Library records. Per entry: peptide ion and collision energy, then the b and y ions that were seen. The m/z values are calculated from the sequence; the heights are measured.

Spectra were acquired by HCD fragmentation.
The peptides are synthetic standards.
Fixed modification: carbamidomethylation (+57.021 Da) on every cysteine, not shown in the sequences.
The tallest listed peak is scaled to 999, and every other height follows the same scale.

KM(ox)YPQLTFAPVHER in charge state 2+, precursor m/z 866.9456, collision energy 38
* 175.119 -> 558 [y1]
* 276.138 -> 158 [b2]
* 304.162 -> 82 [y2]
* 441.220 -> 102 [y3]
* 637.342 -> 460 [y5]
* 708.379 -> 301 [y6]
* 855.447 -> 335 [y7]
* 956.495 -> 577 [y8]
* 1069.579 -> 352 [y9]
* 1197.637 -> 152 [y10]
* 1294.690 -> 999 [y11]
* 1457.754 -> 172 [y12]

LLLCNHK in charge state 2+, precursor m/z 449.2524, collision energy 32
* 147.113 -> 47 [y1]
* 227.175 -> 322 [b2]
* 279.626 -> 16 [y4^2]
* 284.172 -> 161 [y2]
* 336.168 -> 160 [y5^2]
* 392.710 -> 136 [y6^2]
* 398.215 -> 145 [y3]
* 558.245 -> 397 [y4]
* 671.329 -> 999 [y5]
* 784.413 -> 268 [y6]

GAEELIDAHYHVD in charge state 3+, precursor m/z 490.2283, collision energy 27
* 129.066 -> 668 [b2]
* 134.045 -> 999 [y1]
* 233.113 -> 210 [y2]
* 258.108 -> 149 [b3]
* 370.172 -> 213 [y3]
* 371.169 -> 345 [y6^2]
* 428.683 -> 628 [y7^2]
* 485.225 -> 854 [y8^2]
* 541.767 -> 951 [y9^2]
* 606.288 -> 549 [y10^2]
* 613.319 -> 189 [b6]
* 670.810 -> 473 [y11^2]
* 741.331 -> 233 [y6]
* 856.358 -> 424 [y7]
* 969.442 -> 243 [y8]

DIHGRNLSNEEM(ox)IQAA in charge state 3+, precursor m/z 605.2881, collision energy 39
* 161.092 -> 435 [y2]
* 212.103 -> 17 [b4^2]
* 229.118 -> 40 [b2]
* 289.151 -> 21 [y3]
* 290.154 -> 19 [b5^2]
* 347.175 -> 39 [b6^2]
* 366.177 -> 337 [b3]
* 403.717 -> 61 [b7^2]
* 423.199 -> 35 [b4]
* 447.233 -> 98 [b8^2]
* 504.254 -> 347 [b9^2]
* 568.776 -> 899 [b10^2]
* 579.300 -> 64 [b5]
* 633.297 -> 999 [b11^2]
* 693.343 -> 74 [b6]
* 706.815 -> 231 [b12^2]
* 806.427 -> 116 [b7]
* 893.459 -> 67 [b8]
* 1007.502 -> 98 [b9]
* 1136.544 -> 89 [b10]
* 1265.587 -> 85 [b11]

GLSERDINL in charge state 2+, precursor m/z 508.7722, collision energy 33
* 132.102 -> 191 [y1]
* 171.113 -> 202 [b2]
* 246.145 -> 128 [y2]
* 258.145 -> 30 [b3]
* 543.289 -> 35 [b5]
* 630.357 -> 83 [y5]
* 658.315 -> 379 [b6]
* 759.400 -> 112 [y6]
* 771.400 -> 270 [b7]
* 846.432 -> 999 [y7]
* 885.442 -> 426 [b8]

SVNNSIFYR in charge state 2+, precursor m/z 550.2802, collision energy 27
* 175.119 -> 106 [y1]
* 187.108 -> 506 [b2]
* 299.671 -> 2 [y4^2]
* 301.151 -> 103 [b3]
* 338.182 -> 171 [y2]
* 400.208 -> 12 [y6^2]
* 415.194 -> 45 [b4]
* 457.230 -> 102 [y7^2]
* 485.251 -> 507 [y3]
* 502.226 -> 60 [b5]
* 506.764 -> 21 [y8^2]
* 598.335 -> 332 [y4]
* 615.310 -> 5 [b6]
* 685.367 -> 378 [y5]
* 762.378 -> 1 [b7]
* 799.410 -> 295 [y6]
* 913.453 -> 999 [y7]
* 925.441 -> 11 [b8]
* 1012.521 -> 3 [y8]

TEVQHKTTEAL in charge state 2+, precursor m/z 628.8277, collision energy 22
* 203.139 -> 59 [y2]
* 231.098 -> 255 [b2]
* 330.166 -> 83 [b3]
* 458.225 -> 60 [b4]
* 464.248 -> 67 [y8^2]
* 513.783 -> 413 [y9^2]
* 527.762 -> 398 [b9^2]
* 563.280 -> 999 [b10^2]
* 578.304 -> 39 [y10^2]
* 595.283 -> 98 [b5]
* 662.372 -> 126 [y6]
* 723.378 -> 44 [b6]
* 799.431 -> 212 [y7]
* 824.426 -> 91 [b7]
* 927.489 -> 127 [y8]
* 1026.558 -> 119 [y9]
* 1054.516 -> 83 [b9]

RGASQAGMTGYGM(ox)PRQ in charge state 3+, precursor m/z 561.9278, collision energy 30
* 147.076 -> 251 [y1]
* 200.619 -> 21 [y3^2]
* 286.151 -> 171 [b6^2]
* 314.662 -> 189 [b7^2]
* 372.199 -> 37 [b4]
* 380.182 -> 22 [b8^2]
* 384.179 -> 123 [y6^2]
* 400.230 -> 485 [y3]
* 430.706 -> 266 [b9^2]
* 459.217 -> 62 [b10^2]
* 463.213 -> 101 [y8^2]
* 500.258 -> 285 [b5]
* 547.266 -> 82 [y4]
* 569.259 -> 42 [b12^2]
* 571.295 -> 197 [b6]
* 604.287 -> 745 [y5]
* 628.316 -> 999 [b7]
* 759.357 -> 507 [b8]
* 767.350 -> 283 [y6]
* 769.354 -> 136 [b15^2]
* 824.372 -> 572 [y7]
* 860.404 -> 113 [b9]
* 917.426 -> 227 [b10]
* 925.420 -> 343 [y8]
* 1056.460 -> 32 [y9]

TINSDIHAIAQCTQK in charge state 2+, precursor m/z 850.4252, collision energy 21
* 376.219 -> 109 [y3]
* 531.241 -> 310 [b5]
* 536.250 -> 144 [y4]
* 644.325 -> 120 [b6]
* 664.308 -> 280 [y5]
* 686.338 -> 106 [y12^2]
* 735.345 -> 862 [y6]
* 743.359 -> 999 [y13^2]
* 781.384 -> 525 [b7]
* 848.429 -> 465 [y7]
* 852.421 -> 438 [b8]
* 919.467 -> 495 [y8]
* 965.505 -> 839 [b9]
* 1036.542 -> 263 [b10]
* 1056.526 -> 785 [y9]
* 1164.601 -> 113 [b11]
* 1169.609 -> 315 [y10]

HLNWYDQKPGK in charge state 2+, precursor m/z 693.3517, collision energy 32
* 147.113 -> 95 [y1]
* 204.134 -> 179 [y2]
* 251.150 -> 876 [b2]
* 301.187 -> 999 [y3]
* 365.193 -> 126 [b3]
* 429.282 -> 120 [y4]
* 551.273 -> 121 [b4]
* 557.341 -> 139 [y5]
* 568.280 -> 9 [y9^2]
* 591.788 -> 28 [b9^2]
* 620.299 -> 8 [b10^2]
* 624.822 -> 21 [y10^2]
* 672.367 -> 79 [y6]
* 714.336 -> 87 [b5]
* 829.363 -> 208 [b6]
* 835.431 -> 135 [y7]
* 957.421 -> 92 [b7]
* 1021.510 -> 100 [y8]
* 1085.516 -> 155 [b8]
* 1135.553 -> 337 [y9]
* 1182.569 -> 7 [b9]
* 1248.637 -> 88 [y10]